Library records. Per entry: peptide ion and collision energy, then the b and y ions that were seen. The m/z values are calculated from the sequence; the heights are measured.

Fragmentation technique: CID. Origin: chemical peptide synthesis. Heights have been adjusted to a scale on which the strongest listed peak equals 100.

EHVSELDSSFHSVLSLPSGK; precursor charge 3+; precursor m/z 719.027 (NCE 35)
```
895.452,100 [y17^2+]
944.986,75 [y18^2+]
701.419,29 [y7]
787.415,28 [y15^2+]
673.359,17 [y13^2+]
730.873,16 [y14^2+]
887.520,16 [y9]
851.936,15 [y16^2+]
348.172,13 [b6^2+]
388.219,13 [y4]
588.335,11 [y6]
366.177,10 [b3]
810.363,10 [b7]
267.109,8 [b2]
512.793,7 [y10^2+]
678.297,7 [b12^2+]
800.488,7 [y8]
629.843,5 [y12^2+]
634.781,4 [b11^2+]
695.336,4 [b6]
784.373,4 [b14^2+]
884.431,4 [b16^2+]
501.303,3 [y5]
897.395,3 [b8]
1024.579,3 [y10]
586.327,2 [y11^2+]
976.473,2 [b18^2+]
984.427,2 [b9]
582.252,1 [b5]
827.889,1 [b15^2+]
```

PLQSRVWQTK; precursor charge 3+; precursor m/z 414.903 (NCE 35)
```
573.325,100 [y9^2+]
516.783,94 [y8^2+]
452.754,20 [y7^2+]
211.144,12 [b2]
409.238,11 [y6^2+]
498.275,7 [b8^2+]
339.203,4 [b3]
248.160,3 [y2]
291.672,3 [b5^2+]
548.799,3 [b9^2+]
562.298,3 [y4]
147.113,2 [y1]
341.206,2 [b6^2+]
661.367,2 [y5]
681.404,2 [b6]
434.245,1 [b7^2+]
```

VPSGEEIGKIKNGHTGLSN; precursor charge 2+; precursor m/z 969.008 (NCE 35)
```
902.981,100 [b18^2+]
859.465,91 [b17^2+]
919.474,63 [y18^2+]
927.464,57 [y9]
870.947,52 [y17^2+]
897.468,41 [b9]
712.351,30 [b7]
799.369,30 [y8]
599.267,26 [b6]
827.431,26 [y16^2+]
774.412,20 [b15^2+]
613.336,17 [y12^2+]
685.326,15 [y7]
769.373,15 [b8]
628.305,11 [y6]
584.825,9 [y11^2+]
723.889,9 [b14^2+]
802.923,9 [b16^2+]
491.246,7 [y5]
734.399,7 [y14^2+]
470.225,4 [b5]
626.848,4 [b12^2+]
669.878,2 [y13^2+]
```